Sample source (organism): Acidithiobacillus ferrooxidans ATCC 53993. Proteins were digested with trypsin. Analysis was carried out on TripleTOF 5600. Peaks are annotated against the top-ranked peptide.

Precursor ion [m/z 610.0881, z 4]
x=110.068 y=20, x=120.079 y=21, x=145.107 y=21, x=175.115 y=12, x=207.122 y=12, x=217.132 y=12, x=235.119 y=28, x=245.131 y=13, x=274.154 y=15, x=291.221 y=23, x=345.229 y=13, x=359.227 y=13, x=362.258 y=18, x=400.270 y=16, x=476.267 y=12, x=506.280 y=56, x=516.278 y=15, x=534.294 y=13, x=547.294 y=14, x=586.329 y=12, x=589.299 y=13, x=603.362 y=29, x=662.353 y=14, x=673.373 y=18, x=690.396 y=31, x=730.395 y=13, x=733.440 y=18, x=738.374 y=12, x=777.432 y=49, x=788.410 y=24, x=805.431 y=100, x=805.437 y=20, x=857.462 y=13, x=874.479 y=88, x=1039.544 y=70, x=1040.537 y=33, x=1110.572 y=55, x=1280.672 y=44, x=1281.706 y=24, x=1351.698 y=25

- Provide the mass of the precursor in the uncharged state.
  The neutral mass is 2436.323 Da, from (m/z − 1.00728) × 4.

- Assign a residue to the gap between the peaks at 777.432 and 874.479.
  The residue matching the gap of 97.047 is proline (P), residue mass 97.053.

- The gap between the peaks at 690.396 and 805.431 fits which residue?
  Spacing 115.035 -> aspartate (D), residue mass 115.027.

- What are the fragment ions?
  603.362: y5; 777.432: y7 +SS; 874.479: y8 +P; 274.154: b1 +[iTRAQ4plex]-E; 690.396: b4 +FLR; 805.431: b5 +D; 1039.544: b7 +PH; 1110.572: b8 +A; 1280.672: b10 +IG; 1351.698: b11 +A; 586.329: y5-NH3; 857.462: y8-NH3; 673.373: b4-NH3; 788.410: b5-NH3; 207.122: internal PH-CO; 217.132: internal PF-CO; 235.119: internal PH; 245.131: internal PF; 120.079: imm(F); 145.107: intact tag

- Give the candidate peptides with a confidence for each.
  [iTRAQ4plex]-EFLRDPHAIGAVLPSSPFLAR
Conf.: confident, 99%

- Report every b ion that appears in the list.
  b1, b4, b5, b7, b8, b10 and b11.